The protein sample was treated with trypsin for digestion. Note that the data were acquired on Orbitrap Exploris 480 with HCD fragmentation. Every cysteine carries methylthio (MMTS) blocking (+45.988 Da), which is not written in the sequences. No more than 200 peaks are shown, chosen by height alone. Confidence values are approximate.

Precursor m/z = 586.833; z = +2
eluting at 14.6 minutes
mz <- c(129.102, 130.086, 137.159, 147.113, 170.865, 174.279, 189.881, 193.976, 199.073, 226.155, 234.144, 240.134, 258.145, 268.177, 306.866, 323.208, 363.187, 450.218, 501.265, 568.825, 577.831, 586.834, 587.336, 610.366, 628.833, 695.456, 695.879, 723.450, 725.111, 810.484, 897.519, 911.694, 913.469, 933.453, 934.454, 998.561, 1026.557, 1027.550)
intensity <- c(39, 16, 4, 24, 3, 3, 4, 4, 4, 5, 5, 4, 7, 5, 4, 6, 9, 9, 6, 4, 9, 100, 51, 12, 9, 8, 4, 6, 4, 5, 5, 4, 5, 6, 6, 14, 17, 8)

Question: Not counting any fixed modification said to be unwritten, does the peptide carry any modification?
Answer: Nope.

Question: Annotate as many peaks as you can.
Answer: 129.10 y1-H2O, 130.09 y1-NH3, 147.11 y1, 226.16 internal-KP, 258.15 y2-H2O, 268.18 b2-NH3, 363.19 y3, 450.22 y4, 577.83 prec-H2O^2, 586.83 prec^2, 587.34 prec^2 isotope, 610.37 b5, 695.46 a6, 723.45 b6, 810.48 b7, 897.52 b8, 998.56 a9, 1026.56 b9

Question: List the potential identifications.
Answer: RKPVEISSEK (secure, 98%)

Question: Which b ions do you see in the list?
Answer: b5, b6, b7, b8 and b9.

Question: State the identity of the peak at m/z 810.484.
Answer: m/z 810.484 is identified as b7, representing the first 7 residues (RKPVEIS), charge 1+.

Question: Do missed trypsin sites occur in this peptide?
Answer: 1 in total, after R1.

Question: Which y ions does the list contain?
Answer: y1, y3 and y4.